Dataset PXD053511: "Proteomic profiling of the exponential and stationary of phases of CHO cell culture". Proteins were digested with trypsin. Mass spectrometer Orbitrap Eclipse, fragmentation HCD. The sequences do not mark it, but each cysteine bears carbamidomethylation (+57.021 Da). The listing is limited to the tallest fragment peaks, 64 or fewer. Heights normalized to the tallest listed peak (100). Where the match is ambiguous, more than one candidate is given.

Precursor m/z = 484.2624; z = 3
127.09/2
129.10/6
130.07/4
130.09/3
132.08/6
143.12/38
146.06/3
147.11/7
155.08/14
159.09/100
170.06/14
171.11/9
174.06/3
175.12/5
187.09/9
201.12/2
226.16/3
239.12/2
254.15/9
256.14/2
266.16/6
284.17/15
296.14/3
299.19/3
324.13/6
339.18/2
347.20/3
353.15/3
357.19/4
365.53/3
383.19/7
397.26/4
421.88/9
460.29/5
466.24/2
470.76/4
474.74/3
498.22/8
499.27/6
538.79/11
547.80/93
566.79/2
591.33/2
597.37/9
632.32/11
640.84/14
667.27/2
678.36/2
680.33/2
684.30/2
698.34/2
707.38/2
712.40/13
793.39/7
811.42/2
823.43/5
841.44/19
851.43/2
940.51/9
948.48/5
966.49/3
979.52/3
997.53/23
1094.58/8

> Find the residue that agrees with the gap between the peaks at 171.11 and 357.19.
Peak-to-peak difference 186.08; matches tryptophan (W), residue mass 186.08.

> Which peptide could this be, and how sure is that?
* GLWPGVEDLSLHK	near certain, 99%

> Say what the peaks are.
147.11 y1, 284.17 y2, 397.26 y3, 597.37 y5, 299.19 y5++, 712.40 y6, 841.44 y7, 940.51 y8, 470.76 y8++, 997.53 y9, 499.27 y9++, 1094.58 y10, 547.80 y10++, 365.53 y10+++, 640.84 y11++, 171.11 b2, 357.19 b3, 129.10 y1-H2O, 130.09 y1-NH3, 266.16 y2-H2O, 823.43 y7-H2O, 979.52 y9-H2O, 538.79 y10-H2O++, 632.32 y11-NH3++, 339.18 b3-H2O, 143.12 a2, 127.09 int(PG-CO), 155.08 int(PG), 201.12 int(LS), 254.15 int(PGV), 383.19 int(PGVE), 498.22 int(PGVED), 159.09 imm(W)